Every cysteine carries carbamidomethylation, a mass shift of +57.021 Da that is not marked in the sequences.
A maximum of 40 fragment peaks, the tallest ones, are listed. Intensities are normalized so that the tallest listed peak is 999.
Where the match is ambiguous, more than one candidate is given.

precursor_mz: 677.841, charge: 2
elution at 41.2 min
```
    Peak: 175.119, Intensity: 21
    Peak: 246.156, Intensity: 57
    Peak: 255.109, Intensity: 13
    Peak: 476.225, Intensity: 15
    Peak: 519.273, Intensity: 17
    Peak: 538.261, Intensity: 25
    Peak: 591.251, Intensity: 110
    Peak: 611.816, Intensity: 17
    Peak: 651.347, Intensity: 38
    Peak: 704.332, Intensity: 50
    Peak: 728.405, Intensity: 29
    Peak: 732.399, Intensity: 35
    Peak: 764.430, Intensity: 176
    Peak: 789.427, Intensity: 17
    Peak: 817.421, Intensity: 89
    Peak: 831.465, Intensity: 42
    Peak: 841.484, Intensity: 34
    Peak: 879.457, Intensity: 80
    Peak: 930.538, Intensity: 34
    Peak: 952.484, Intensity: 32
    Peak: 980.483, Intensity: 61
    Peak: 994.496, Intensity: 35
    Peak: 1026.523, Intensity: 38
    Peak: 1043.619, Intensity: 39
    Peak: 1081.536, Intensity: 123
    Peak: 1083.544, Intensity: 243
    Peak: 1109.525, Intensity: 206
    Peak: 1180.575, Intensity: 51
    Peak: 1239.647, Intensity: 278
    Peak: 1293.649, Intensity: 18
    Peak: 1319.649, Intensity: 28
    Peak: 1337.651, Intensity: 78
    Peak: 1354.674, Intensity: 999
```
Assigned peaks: 175.119 y1; 246.156 y2; 255.109 b2-NH3; 476.225 b4; 538.261 y4; 591.251 b5; 611.816 y10-NH3^2+; 651.347 y5; 704.332 b6; 764.430 y6; 789.427 a7; 817.421 b7; 879.457 y7; 952.484 a8; 980.483 b8; 1026.523 y8; 1081.536 a9; 1083.544 y9; 1109.525 b9; 1239.647 y10; 1354.674 precursor
Candidate: DRGFDLIYEAR
Estimated confidence: 99%
Competing matches: none
Mods: none
Molecular formula: C60H91N17O19
Share of listed intensity explained: 86%
Bonds covered: 10 of 10
Protein's organism: Chlamydomonas reinhardtii
Measured neutral mass: 1353.667 Da
Stretches of unproven order: none

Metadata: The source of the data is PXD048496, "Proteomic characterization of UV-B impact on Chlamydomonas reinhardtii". organism=Chlamydomonas reinhardtii. Cells disrupted with glass beads; membrane-enriched pellet solubilized in SDS/Laemmli, stacked in NuPAGE gel, in-gel trypsin digestion; nanoLC-MS/MS on a C18 column with 120-min gradient, Q Exactive HF, label-free. Conditions of this sample: material: cells, membrane-enriched pellet; treatment: control (UV-B blocked); time: 16 h; medium: High Salt Medium. Digest: trypsin. Instrument = Q Exactive HF.